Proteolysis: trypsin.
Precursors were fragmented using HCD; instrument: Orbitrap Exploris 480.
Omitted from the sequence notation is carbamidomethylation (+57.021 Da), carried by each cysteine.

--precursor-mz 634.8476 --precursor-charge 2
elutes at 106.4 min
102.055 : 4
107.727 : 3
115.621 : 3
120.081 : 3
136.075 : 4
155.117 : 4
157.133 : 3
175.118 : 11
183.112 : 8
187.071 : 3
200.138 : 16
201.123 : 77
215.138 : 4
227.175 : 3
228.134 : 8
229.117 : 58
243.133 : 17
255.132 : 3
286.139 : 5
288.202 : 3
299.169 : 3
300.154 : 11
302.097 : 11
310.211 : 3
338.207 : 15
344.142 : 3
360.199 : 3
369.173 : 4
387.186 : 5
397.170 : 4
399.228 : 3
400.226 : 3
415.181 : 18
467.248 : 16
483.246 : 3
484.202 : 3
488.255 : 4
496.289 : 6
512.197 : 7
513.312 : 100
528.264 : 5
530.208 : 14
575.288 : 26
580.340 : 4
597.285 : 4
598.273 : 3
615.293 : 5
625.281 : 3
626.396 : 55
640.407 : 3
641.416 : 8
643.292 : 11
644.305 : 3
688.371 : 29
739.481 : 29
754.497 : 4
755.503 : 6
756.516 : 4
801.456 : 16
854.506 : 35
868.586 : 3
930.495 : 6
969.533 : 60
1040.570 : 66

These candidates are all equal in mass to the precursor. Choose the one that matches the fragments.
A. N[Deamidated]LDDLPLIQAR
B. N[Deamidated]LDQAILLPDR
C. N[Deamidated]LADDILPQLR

The answer is N[Deamidated]LADDILPQLR, option C.

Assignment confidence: near certain
Identified fragments: y(1) = 175.118, y(2) = 288.202, y(4) = 513.312, y(5) = 626.396, y(6) = 739.481, y(7) = 854.506, y(8) = 969.533, y(9) = 1040.570, b(2) = 229.117, b(3) = 300.154, b(4) = 415.181, b(5) = 530.208, b(6) = 643.292, y(4)-NH3 = 496.289, b(4)-H2O = 397.170, b(5)-H2O = 512.197, b(6)-H2O = 625.281, a(2) = 201.123, a(4) = 387.186, a(6) = 615.293, internal-AD = 187.071, internal-IL = 227.175, internal-ADD = 302.097, internal-DDI = 344.142